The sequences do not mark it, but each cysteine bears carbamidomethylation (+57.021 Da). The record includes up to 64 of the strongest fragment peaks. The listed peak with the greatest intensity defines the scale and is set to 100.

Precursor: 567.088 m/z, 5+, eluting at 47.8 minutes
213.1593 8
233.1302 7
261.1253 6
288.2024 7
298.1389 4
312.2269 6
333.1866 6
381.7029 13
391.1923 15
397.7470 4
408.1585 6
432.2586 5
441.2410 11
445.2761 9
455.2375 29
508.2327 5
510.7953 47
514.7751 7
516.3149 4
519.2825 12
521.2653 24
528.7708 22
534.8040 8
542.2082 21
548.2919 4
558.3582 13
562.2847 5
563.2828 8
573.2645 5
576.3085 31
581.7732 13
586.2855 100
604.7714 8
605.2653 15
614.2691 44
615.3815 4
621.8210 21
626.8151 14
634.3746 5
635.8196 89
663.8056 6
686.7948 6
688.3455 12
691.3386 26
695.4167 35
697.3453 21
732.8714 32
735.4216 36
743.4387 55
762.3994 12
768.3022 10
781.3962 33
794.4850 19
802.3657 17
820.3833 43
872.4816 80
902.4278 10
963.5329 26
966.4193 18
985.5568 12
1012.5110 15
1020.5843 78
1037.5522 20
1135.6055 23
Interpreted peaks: y4 = 445.2761, y5 = 558.3582, y6 = 695.4167, y7 = 794.4850, y7²⁺ = 397.7470, y9 = 1020.5843, y9²⁺ = 510.7953, y10 = 1135.6055, y12²⁺ = 697.3453, y13²⁺ = 732.8714, y14²⁺ = 781.3962, y14³⁺ = 521.2653, b6 = 762.3994, b6²⁺ = 381.7029, b7²⁺ = 455.2375, b8²⁺ = 528.7708, b9²⁺ = 586.2855, b9³⁺ = 391.1923, b10²⁺ = 635.8196, y12-H2O²⁺ = 688.3455, b10-H2O²⁺ = 626.8151, internal PAE = 298.1389, internal PAEED = 542.2082
Interpretation: RKPQDHFFDVPAEEDPEVHLGQLK
Assignment confidence: near certain, 99%
Close rivals: -
Monoisotopic mass: 2830.4038 Da
Bond coverage: 13 of 23
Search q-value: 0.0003
Observed mass: 2830.404 Da
Stretches of unproven order: R1-H6, P16-E17, G21-K24

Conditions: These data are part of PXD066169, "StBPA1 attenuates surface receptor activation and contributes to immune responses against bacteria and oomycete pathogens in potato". Organism of origin: Solanum tuberosum. The study examines how the potato immune regulator StBPA1 controls pattern-recognition receptor signalling and resistance to bacterial wilt and late blight. This run is an in vitro kinase assay in which recombinant GST-StBPA was incubated with the MBP-StBAK1 kinase domain, and phosphorylation sites on StBPA were mapped by LC-MS/MS. Sample details: material: recombinant protein (GST-StBPA) in vitro kinase reaction; treatment: MBP-StBAK1 kinase domain. The digest was prepared with trypsin. Measured on Q Exactive.